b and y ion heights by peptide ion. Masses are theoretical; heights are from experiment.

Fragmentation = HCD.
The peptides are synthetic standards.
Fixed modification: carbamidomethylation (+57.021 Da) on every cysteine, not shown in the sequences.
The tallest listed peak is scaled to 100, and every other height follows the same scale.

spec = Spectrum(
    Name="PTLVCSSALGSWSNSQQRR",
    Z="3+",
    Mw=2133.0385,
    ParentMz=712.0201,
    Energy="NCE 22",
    mz_values=np.array([199.108, 312.192, 411.260, 571.291, 603.292, 658.323, 659.834, 695.353, 738.869, 782.385, 788.412, 816.392, 862.400, 911.934, 968.476, 1019.000]),
    intensity_values=np.array([20.5, 15.9, 19.1, 4.9, 3.9, 4.1, 5.1, 7.9, 9.7, 23.3, 2.2, 2.9, 100.0, 64.5, 56.2, 25.5]),
    label=["b2", "b3", "b4", "b5", "y10(2+)", "b6", "y11(2+)", "y12(2+)", "y13(2+)", "y14(2+)", "y6", "b8", "y15(2+)", "y16(2+)", "y17(2+)", "y18(2+)"]
)

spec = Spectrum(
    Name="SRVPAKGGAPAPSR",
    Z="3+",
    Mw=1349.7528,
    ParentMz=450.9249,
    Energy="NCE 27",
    mz_values=np.array([175.119, 180.106, 244.140, 264.150, 299.669, 320.200, 343.209, 348.711, 356.690, 359.204, 377.222, 412.741, 420.738, 430.241, 440.262, 461.267, 496.785, 504.783, 511.299, 527.294, 554.317, 588.828, 598.331, 639.394, 655.352, 696.415, 712.374, 753.437, 824.474]),
    intensity_values=np.array([2.9, 0.9, 4.1, 48.2, 3.7, 3.9, 15.2, 8.7, 0.6, 15.1, 6.5, 40.8, 6.2, 7.6, 1.3, 4.1, 6.1, 4.3, 43.2, 100.0, 4.2, 2.2, 4.3, 11.5, 9.3, 1.0, 27.9, 1.8, 10.1]),
    label=["y1", "y3(2+)", "b2", "y5(2+)", "y6(2+)", "b6(2+)", "b3", "b7(2+)", "y8(2+)", "y3", "b8(2+)", "b9(2+)", "y9(2+)", "y4", "b4", "b10(2+)", "b11(2+)", "y11(2+)", "b5", "y5", "y12(2+)", "b13(2+)", "y6", "b6", "y7", "b7", "y8", "b8", "b9"]
)

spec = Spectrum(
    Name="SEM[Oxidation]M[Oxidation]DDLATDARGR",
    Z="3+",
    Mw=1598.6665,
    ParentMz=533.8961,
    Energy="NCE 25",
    mz_values=np.array([217.082, 230.143, 232.140, 287.656, 338.180, 364.117, 373.699, 430.241, 459.279, 487.754, 511.153, 545.268, 618.786, 626.180, 692.303, 741.207, 756.825, 859.474, 925.328]),
    intensity_values=np.array([28.7, 18.8, 0.4, 0.5, 2.9, 6.0, 6.0, 12.5, 2.6, 16.1, 2.7, 34.8, 57.2, 0.6, 100.0, 2.1, 1.9, 0.5, 1.8]),
    label=["b2", "y4(2+)", "y2", "y5(2+)", "y6(2+)", "b3", "y7(2+)", "y8(2+)", "y4", "y9(2+)", "b4", "y10(2+)", "y11(2+)", "b5", "y12(2+)", "b6", "y13(2+)", "y8", "b8"]
)

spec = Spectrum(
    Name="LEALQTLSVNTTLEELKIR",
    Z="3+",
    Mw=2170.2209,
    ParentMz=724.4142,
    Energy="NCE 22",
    mz_values=np.array([175.119, 243.134, 288.203, 314.171, 427.255, 529.382, 555.314, 608.848, 656.361, 658.383, 701.899, 758.441, 769.445, 787.467, 808.965, 856.477, 872.994, 929.536, 942.520, 965.054, 1029.576, 1216.690]),
    intensity_values=np.array([2.4, 78.3, 2.5, 61.9, 26.4, 1.5, 18.1, 8.0, 7.6, 12.5, 47.3, 42.3, 6.0, 2.1, 80.4, 1.8, 100.0, 28.4, 2.5, 84.9, 7.8, 1.5]),
    label=["y1", "b2", "y2", "b3", "b4", "y4", "b5", "y10(2+)", "b6", "y11(2+)", "y12(2+)", "y13(2+)", "b7", "y6", "y14(2+)", "b8", "y15(2+)", "y16(2+)", "b17(2+)", "y17(2+)", "y18(2+)", "y10"]
)

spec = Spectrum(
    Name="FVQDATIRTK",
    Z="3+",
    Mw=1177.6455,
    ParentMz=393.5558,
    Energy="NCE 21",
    mz_values=np.array([147.113, 247.144, 309.700, 345.219, 375.203, 402.732, 404.262, 466.762, 490.230, 516.296, 517.346, 618.393, 689.430, 804.457]),
    intensity_values=np.array([2.3, 18.0, 2.1, 6.2, 1.2, 11.7, 3.3, 100.0, 1.8, 35.4, 2.2, 5.1, 6.1, 5.8]),
    label=["y1", "b2", "y5(2+)", "y6(2+)", "b3", "y7(2+)", "y3", "y8(2+)", "b4", "y9(2+)", "y4", "y5", "y6", "y7"]
)